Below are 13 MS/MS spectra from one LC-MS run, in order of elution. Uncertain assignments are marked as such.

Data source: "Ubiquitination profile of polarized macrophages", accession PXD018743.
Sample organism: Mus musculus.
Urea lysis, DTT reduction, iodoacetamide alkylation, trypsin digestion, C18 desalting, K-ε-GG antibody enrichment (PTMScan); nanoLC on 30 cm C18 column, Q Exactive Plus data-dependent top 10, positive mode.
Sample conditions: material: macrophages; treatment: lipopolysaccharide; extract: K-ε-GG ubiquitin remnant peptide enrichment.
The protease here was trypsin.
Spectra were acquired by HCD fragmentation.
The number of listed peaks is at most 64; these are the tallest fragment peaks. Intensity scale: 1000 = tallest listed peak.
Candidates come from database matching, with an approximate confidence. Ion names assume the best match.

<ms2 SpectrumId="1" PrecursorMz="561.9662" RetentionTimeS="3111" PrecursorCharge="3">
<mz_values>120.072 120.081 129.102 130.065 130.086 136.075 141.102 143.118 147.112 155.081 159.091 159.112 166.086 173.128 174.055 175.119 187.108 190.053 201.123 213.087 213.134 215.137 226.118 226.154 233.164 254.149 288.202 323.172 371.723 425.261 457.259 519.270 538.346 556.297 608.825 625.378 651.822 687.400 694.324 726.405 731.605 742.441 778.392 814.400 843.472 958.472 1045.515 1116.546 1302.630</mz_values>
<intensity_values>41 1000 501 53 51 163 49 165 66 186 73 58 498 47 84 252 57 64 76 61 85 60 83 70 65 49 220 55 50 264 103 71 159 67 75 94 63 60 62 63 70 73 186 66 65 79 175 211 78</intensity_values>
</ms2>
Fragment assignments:
y1 +R 175.119
y2 +L 288.202
y3 +H 425.261
y3++ 213.134
y4 +I 538.346
y5 +S 625.378
y7 +DW(diox) 958.472
y8 +S 1045.515
y9 +A 1116.546
y11 +SV 1302.630
y11++ 651.822
y14++ +PGV 778.392
b2 +KP 226.154
b8 726.405
precursor-NH3+++ 556.297
int PGV 254.149
immonium W 159.091
First choice: KPGVSVASDW(diox)SIHLR 0.90
Bond coverage: 11 of 14
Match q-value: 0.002
Order taken from the database: G3-V4, S5-V6, D9-W10

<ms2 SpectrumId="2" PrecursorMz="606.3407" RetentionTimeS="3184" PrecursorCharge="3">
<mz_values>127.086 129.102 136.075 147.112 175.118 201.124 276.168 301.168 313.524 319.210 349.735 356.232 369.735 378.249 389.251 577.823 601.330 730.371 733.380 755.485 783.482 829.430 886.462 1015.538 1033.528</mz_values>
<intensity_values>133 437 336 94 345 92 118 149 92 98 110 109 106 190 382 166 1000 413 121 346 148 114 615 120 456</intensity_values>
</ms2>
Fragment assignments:
y1 +R 175.118
y2 +T 276.168
y3 +L 389.251
y5 +PD 601.330
y5++ 301.168
y6 +E 730.371
y8 +GV 886.462
y9 +F 1033.528
b6 783.482
a6 755.485
int TV 201.124
First choice: RALK(gg)TVFGVEPDLTR isolated at M+1 0.99
Bond coverage: 7 of 14
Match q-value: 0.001
Order taken from the database: R1-V6, G8-V9, P11-D12

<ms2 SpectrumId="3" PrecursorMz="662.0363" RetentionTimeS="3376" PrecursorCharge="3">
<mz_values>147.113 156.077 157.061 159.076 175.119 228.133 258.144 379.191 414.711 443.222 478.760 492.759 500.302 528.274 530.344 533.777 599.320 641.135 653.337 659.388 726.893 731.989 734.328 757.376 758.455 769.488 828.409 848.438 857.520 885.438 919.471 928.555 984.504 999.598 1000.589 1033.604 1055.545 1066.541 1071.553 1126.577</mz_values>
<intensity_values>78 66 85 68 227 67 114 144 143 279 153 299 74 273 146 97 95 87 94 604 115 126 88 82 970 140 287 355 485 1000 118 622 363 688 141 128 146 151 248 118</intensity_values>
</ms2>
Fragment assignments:
y1 +R 175.119
y3 +K(gg)I 530.344
y4 +E 659.388
y5 +V 758.455
y6 +V 857.520
y7 +A 928.555
y8 +A 999.598
y8++ 500.302
b7 757.376
b7++ 379.191
b8 +A 828.409
b8++ 414.711
b9 +G 885.438
b9++ 443.222
b10 +V 984.504
b10++ 492.759
b11 +A 1055.545
b11++ 528.274
b12 +A 1126.577
b16++ 848.438
int AGV 228.133
First choice: RAAQLC(cam)GAGVAAVVEK(gg)IR isolated at M+1 0.99
Bond coverage: 11 of 17
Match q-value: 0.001
Order taken from the database: R1-G7

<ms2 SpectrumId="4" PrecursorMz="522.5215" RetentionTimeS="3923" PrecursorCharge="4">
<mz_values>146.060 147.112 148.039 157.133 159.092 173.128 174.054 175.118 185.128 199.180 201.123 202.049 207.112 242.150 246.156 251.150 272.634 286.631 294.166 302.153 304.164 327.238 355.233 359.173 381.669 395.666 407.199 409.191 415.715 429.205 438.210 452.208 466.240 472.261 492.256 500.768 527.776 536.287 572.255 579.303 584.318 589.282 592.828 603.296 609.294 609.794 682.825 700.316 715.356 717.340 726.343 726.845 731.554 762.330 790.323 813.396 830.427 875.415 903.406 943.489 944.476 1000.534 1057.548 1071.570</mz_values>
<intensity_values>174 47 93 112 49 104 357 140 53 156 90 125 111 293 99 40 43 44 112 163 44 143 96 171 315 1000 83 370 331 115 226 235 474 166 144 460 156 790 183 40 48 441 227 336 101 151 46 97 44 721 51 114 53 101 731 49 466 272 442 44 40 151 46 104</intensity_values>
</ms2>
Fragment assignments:
y1 +R 175.118
y2 +A 246.156
y4 +GY 466.240
y5 +H 603.296
y5++ 302.153
y6 +N 717.340
y6++ 359.173
y7 +I 830.427
y7++ 415.715
y8++ +I 472.261
y9 +G 1000.534
y9++ 500.768
y10 +A 1071.570
y10++ 536.287
y11++ +L 592.828
b2 +RH 294.166
b3 +D 409.191
b4 +Y 572.255
b4++ 286.631
b5 +W(diox) 790.323
b5++ 395.666
b6 +L 903.406
b6++ 452.208
y6-NH3 700.316
y7-NH3 813.396
y7-NH3++ 407.199
y9-NH3++ 492.256
y10-NH3++ 527.776
y11-NH3++ 584.318
a5 762.330
a6 875.415
int LA-CO 157.133
int LA 185.128
int LAG 242.150
int LLAG 355.233
immonium W 159.092
First choice: RHDYW(diox)LLAGIINHGYAR 0.90
Bond coverage: 14 of 16
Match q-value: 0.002
Order taken from the database: R1-H2, G14-Y15

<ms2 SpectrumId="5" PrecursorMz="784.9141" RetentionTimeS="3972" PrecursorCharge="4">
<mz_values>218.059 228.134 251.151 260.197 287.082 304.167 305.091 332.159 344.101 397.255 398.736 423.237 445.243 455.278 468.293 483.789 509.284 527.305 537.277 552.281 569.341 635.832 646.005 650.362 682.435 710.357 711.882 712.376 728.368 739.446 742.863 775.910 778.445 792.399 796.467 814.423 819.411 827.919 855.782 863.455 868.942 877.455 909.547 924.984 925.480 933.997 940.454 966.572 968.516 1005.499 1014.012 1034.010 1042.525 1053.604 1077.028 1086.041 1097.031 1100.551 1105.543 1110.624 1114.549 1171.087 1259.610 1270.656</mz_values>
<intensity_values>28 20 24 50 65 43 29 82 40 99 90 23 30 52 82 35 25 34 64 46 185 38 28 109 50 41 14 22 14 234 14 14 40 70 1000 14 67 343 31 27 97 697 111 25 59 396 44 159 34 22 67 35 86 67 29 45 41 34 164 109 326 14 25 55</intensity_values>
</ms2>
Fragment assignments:
y2 +LK 260.197
y3 +H 397.255
y4 +A 468.293
y5 +T 569.341
y7 +GL 739.446
y8 +G 796.467
y8++ 398.736
y9 +L 909.547
y9++ 455.278
y10 +G 966.572
y10++ 483.789
y11 +S 1053.604
y11++ 527.305
y12 +G 1110.624
y13 +C(cam) 1270.656
y13++ 635.832
b2 +W(diox)L 332.159
b3 +L 445.243
b5 +QH 710.357
b7 +TE 940.454
b9 +YR 1259.610
b11++ +PQ 742.863
b12++ +V 792.399
b13++ +A 827.919
b13+++ 552.281
b14++ +V 877.455
b15++ +I 933.997
b16++ +C(cam) 1014.012
b17++ +G 1042.525
b18++ +S 1086.041
b19++ +G 1114.549
b20++ +L 1171.087
b13-NH3++ 819.411
b14-NH3++ 868.942
b15-H2O++ 924.984
b15-NH3++ 925.480
b16-NH3++ 1005.499
b17-NH3++ 1034.010
b18-H2O++ 1077.028
b19-H2O++ 1105.543
a2 304.167
int C(cam)G 218.059
int QV 228.134
int HL 251.151
int C(cam)GS-H2O 287.082
int C(cam)GS 305.091
int LTAH 423.237
First choice: W(diox)LLQHTEYRPQVAVIC(cam)GSGLGGLTAHLK 0.85
Bond coverage: 20 of 27
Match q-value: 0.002
Order taken from the database: W1-L2, Q4-H5, T6-E7, Y8-R9, P10-Q11, G22-L23, L27-K28

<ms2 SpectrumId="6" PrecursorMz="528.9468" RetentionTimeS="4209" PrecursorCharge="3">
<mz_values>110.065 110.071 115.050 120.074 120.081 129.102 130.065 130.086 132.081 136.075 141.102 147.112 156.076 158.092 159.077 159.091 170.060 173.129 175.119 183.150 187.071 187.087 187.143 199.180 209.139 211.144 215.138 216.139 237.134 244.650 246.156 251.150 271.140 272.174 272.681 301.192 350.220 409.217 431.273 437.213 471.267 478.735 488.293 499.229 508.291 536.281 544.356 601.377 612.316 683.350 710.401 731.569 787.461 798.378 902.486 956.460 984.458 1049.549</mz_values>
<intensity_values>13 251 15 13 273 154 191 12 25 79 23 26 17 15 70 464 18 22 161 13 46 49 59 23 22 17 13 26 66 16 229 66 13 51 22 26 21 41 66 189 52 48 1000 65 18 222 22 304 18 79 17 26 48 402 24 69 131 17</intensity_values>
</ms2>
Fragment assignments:
y1 +R 175.119
y2 +A 246.156
y3 +K(gg) 488.293
y3++ 244.650
y4 +I 601.377
y4++ 301.192
y5 +W 787.461
y6 +D 902.486
y7 +F 1049.549
b2 +DA 187.071
b4 +LH 437.213
b5 +V 536.281
b6 +F 683.350
b7 +D 798.378
b8 +W 984.458
y1-NH3 158.092
y3-NH3 471.267
a2 159.077
a4 409.217
a5 508.291
a8 956.460
int HV-CO 209.139
int HV 237.134
int LH 251.150
int LHV 350.220
int HVFD 499.229
immonium H 110.071
immonium F 120.081
immonium W 159.091
First choice: DALHVFDWIK(gg)AR 0.99
Bond coverage: 9 of 11
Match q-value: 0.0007
Termini: one end was not made by the enzyme
Order taken from the database: D1-A2, L3-H4

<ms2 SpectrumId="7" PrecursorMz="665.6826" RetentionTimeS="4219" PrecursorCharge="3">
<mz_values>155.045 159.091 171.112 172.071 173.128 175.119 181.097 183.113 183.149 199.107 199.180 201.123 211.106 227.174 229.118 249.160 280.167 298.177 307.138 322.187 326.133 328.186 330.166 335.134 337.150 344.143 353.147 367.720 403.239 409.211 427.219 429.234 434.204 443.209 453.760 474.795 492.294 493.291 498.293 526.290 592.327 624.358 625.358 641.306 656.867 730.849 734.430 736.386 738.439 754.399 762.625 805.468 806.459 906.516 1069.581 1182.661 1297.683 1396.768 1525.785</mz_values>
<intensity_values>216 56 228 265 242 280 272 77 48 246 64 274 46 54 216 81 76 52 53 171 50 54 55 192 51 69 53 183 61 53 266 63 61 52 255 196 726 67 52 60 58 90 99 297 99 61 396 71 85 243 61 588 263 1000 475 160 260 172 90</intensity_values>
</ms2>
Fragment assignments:
y1 +R 175.119
y2 +F 322.187
y4 +GL 492.294
y5 +K(gg) 734.430
y5++ 367.720
y6 +A 805.468
y6++ 403.239
y7 +T 906.516
y7++ 453.760
y8 +Y 1069.581
y9 +L 1182.661
y10 +D 1297.683
y11 +V 1396.768
y12 +E 1525.785
b2 +GN 172.071
y8-H2O++ 526.290
y12-H2O++ 754.399
b2-NH3 155.045
b4-NH3 353.147
int GL 171.112
int TV-CO 173.128
int PT-H2O 181.097
int TV-H2O 183.113
int PT 199.107
int TV 201.123
int VE-H2O 211.106
int VE 229.118
int PTV-H2O 280.167
int PTV 298.177
int EVD-H2O 326.133
int VEV 328.186
int TVE 330.166
int EVD 344.143
int PTVE 427.219
int TVEV 429.234
First choice: GNPTVEVDLYTAK(gg)GLFR isolated at M+1 0.99
Bond coverage: 12 of 16
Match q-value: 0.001
Order taken from the database: G1-N2, P3-V5, G14-L15

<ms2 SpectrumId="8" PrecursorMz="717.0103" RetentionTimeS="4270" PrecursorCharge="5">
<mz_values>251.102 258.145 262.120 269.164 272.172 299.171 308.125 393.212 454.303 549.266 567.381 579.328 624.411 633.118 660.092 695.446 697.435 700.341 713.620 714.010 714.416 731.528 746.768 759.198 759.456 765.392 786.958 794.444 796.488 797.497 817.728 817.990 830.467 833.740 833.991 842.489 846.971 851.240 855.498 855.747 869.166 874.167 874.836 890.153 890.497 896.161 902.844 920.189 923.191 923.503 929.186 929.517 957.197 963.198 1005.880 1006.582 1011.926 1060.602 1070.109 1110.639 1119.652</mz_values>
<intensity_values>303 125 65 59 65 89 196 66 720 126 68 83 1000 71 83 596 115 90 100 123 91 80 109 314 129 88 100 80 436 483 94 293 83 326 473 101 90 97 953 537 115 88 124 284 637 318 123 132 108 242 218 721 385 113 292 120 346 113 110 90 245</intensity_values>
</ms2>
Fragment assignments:
y4 454.303
y5 +L 567.381
y6 +G 624.411
y7 +A 695.446
y8 +T 796.488
y33+++ 1110.639
b2 +YS 251.102
b3 +G 308.125
b5 +LQ 549.266
int SGL 258.145
int GLQ 299.171
y8 isotope 797.497
First choice: YSGLQPHVVVLVATVRALKM(ox)HGGGPTVTAGLPLPK isolated at M+1 0.60

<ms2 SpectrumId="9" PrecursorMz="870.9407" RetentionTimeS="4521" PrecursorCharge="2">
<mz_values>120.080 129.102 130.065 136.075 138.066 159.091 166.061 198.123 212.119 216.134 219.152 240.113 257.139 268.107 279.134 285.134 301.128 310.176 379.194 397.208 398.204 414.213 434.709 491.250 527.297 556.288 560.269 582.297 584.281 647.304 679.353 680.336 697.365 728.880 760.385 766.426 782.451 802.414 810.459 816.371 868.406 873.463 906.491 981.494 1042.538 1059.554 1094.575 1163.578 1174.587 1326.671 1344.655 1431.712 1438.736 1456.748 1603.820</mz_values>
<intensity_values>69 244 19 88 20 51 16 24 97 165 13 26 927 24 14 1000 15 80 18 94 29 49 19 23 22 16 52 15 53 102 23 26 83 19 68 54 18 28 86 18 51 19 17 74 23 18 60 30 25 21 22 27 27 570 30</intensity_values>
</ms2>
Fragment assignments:
y2 +KY 310.176
y3 +S 397.208
y4 +Y 560.269
y5 +S 647.304
y6 +I 760.385
y7 +L 873.463
y8 +W 1059.554
y12 1456.748
y12++ 728.880
y13 +F 1603.820
y13++ 802.414
b2 +HF 285.134
b7 868.406
b7++ 434.709
b8 +L 981.494
b8++ 491.250
b9 +I 1094.575
b11 +SY 1344.655
b12 +S 1431.712
y3-H2O 379.194
y8-NH3 1042.538
y12-H2O 1438.736
b10-H2O++ 582.297
b11-H2O 1326.671
a2 257.139
int SK-H2O 198.123
int SK 216.134
int NW 301.128
int PSVN 398.204
int NWL 414.213
int NWLI 527.297
int PSVNW 584.281
int PSVNWL 697.365
immonium F 120.080
immonium Y 136.075
immonium W 159.091
First choice: HFPSVNWLISYSKY 0.99
Bond coverage: 9 of 13
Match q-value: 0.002
Termini: one end was not made by the enzyme
Order taken from the database: P3-N6, K13-Y14

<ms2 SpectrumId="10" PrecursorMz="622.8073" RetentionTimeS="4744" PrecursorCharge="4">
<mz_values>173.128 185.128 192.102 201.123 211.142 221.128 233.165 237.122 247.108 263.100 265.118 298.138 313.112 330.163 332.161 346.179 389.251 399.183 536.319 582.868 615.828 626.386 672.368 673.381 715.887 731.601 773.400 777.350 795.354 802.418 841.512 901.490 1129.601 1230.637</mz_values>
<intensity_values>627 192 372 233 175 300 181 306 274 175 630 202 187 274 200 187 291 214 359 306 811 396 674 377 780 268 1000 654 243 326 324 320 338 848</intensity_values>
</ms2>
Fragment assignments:
y2 +K(gg)K 389.251
y3 +F 536.319
y4 +H 673.381
y5 +E 802.418
y6 +V 901.490
y8 +DL 1129.601
y9++ +T 615.828
y10++ +L 672.368
y11++ +S 715.887
y12++ +D 773.400
b2 +YT 265.118
b8 795.354
b2-H2O 247.108
b3-H2O 346.179
a2 237.122
int TV-CO 173.128
int TV 201.123
First choice: YTVGGSETFDSLTDLVEHFK(gg)K isolated at M+1 0.99
Bond coverage: 12 of 20
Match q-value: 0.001
Order taken from the database: Y1-T2, V3-T8, D14-L15, K20-K21

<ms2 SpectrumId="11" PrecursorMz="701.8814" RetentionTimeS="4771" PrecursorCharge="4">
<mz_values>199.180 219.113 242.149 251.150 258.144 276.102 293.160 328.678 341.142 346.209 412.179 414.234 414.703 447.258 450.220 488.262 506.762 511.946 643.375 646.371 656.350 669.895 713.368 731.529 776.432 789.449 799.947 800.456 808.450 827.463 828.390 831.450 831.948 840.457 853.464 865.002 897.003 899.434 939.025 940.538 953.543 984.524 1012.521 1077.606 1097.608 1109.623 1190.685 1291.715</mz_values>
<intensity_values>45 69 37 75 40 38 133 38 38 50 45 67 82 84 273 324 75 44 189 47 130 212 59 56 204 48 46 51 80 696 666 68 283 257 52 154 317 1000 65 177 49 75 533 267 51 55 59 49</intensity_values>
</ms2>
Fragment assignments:
y3 +AQK 346.209
y4 +T 447.258
y6 +PV 643.375
y8 +PS 827.463
y8++ 414.234
y9 +L 940.538
y10 +H 1077.606
y11 +I 1190.685
y12 +T 1291.715
y12++ 646.371
y14++ +M(ox)I 776.432
y15++ +Q 840.457
y16++ +L 897.003
y17++ +L 953.543
b3 +RW(diox)L 488.262
b4++ +P 293.160
b5 +A 656.350
b5++ 328.678
b6 +G 713.368
b7 +D 828.390
b7++ 414.703
b8 +A 899.434
b8++ 450.220
b9 +L 1012.521
b9++ 506.762
y2-NH3 258.144
y15-H2O++ 831.450
y15-NH3++ 831.948
y16-CH4SO++ 865.002
a9 984.524
int LQ 242.149
int IH 251.150
int QM(ox) 276.102
int PAGD 341.142
int PAGDA 412.179
First choice: RW(diox)LPAGDALLQM(ox)ITIHLPSPVTAQK 0.85
Bond coverage: 17 of 24
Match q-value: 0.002
Order taken from the database: R1-L3, M12-I13, P18-S19, P20-V21, A23-K25

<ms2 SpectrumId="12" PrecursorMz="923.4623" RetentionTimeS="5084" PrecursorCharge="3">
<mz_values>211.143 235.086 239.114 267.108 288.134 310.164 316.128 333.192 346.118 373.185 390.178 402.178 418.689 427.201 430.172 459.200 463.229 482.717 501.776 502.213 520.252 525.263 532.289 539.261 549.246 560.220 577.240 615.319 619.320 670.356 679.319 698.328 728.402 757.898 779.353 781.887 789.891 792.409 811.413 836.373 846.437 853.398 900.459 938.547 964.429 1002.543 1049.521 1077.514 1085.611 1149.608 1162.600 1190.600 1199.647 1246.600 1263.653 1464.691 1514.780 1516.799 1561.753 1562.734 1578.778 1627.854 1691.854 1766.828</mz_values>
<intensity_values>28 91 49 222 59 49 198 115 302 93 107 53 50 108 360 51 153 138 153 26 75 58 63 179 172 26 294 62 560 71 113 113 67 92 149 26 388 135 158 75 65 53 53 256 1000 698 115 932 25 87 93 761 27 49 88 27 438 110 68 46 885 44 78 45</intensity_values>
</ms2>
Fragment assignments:
y2 +WK 333.192
y4 +QA 532.289
y5 +M(ox) 679.319
y6 +L 792.409
y8 +PL 1002.543
y8++ 501.776
y9 +F 1149.608
y10 +N 1263.653
y12 +PW(diox) 1578.778
y12++ 789.891
y13 +I 1691.854
y13++ 846.437
b2 +HE 267.108
b4 +PV 463.229
b5 +G 520.252
b6 +V 619.320
b6++ 310.164
b7 +C(cam) 779.353
b7++ 390.178
b8 +G 836.373
b8++ 418.689
b9 +Q 964.429
b9++ 482.717
b10 +I 1077.514
b10++ 539.261
b11 +I 1190.600
b15 1766.828
y8-CH4SO 938.547
y9-CH4SO 1085.611
y11-NH3 1464.691
y12-CH4SO 1514.780
y12-NH3 1561.753
y12-CH4SO++ 757.898
y13-CH4SO 1627.854
a2 239.114
a10 1049.521
a11 1162.600
int IP 211.143
int PW(diox)-CO 288.134
int PW(diox) 316.128
int C(cam)GQ 346.118
int PW(diox)N 430.172
int C(cam)GQI 459.200
int PW(diox)NF 577.240
int PLLM(ox)QA 670.356
First choice: HEPVGVC(cam)GQIIPW(diox)NFPLLM(ox)QAWK 0.90
Bond coverage: 16 of 22
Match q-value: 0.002
Order taken from the database: H1-E2, P3-V4, P12-W13, P16-L17, Q20-A21, W22-K23

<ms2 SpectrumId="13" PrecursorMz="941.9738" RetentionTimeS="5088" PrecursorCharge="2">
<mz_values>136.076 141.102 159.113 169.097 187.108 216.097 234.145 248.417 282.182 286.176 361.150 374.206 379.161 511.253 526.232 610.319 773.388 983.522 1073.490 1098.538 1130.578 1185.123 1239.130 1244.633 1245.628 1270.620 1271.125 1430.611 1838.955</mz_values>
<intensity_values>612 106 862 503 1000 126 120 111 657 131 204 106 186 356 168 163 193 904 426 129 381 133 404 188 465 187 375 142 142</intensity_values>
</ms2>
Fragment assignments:
y2 +SK 234.145
y4 +W(kyn)S 511.253
y5 +V 610.319
y6 +Y 773.388
y8 +PI 983.522
y9 +F 1130.578
y10 +N 1244.633
b3 +YSQ 379.161
b4 +F 526.232
b3-H2O 361.150
int PIY 374.206
immonium Y 136.076
First choice: YSQFINFPIYVW(kyn)SSK 0.90
Bond coverage: 9 of 14
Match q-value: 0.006
Order taken from the database: Y1-Q3, P8-I9, W12-S13, S14-K15